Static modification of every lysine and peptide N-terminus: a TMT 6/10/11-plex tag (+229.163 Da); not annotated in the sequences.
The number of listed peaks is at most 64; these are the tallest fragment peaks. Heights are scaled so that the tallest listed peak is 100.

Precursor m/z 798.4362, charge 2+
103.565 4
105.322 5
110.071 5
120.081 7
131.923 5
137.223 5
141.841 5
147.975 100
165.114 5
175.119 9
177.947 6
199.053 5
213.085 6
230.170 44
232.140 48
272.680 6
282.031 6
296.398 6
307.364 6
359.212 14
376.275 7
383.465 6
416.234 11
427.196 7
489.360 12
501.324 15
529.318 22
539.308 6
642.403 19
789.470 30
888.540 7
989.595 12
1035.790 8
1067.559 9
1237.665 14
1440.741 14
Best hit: EGILFVTYPDGR
Probability correct: 99%
Modifications: only the fixed ones | Error: +1.3 ppm | Backbone bonds with an ion: 9 of 11 | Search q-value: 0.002 | Taxon: Canis lupus | Neutral mass: 1594.858 Da
Fragment ions:
* 175.119 = y1 +R
* 232.140 = y2 +G
* 1067.559 = y9
* 1237.665 = y11 +GI
* 359.212 = b1 +E
* 416.234 = b2 +G
* 529.318 = b3 +I
* 642.403 = b4 +L
* 789.470 = b5 +F
* 888.540 = b6 +V
* 989.595 = b7 +T
* 427.196 = y4-NH3
* 501.324 = a3
* 213.085 = int PD
* 120.081 = immonium F
* 230.170 = cleaved tag

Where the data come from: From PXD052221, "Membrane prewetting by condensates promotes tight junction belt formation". Organism: Canis lupus familiaris. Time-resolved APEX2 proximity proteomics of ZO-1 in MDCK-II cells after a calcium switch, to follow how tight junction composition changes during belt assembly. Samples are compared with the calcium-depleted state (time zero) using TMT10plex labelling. Sample conditions: strain: MDCK-II. Proteins were digested with trypsin. The peptides were measured on Orbitrap Fusion Lumos.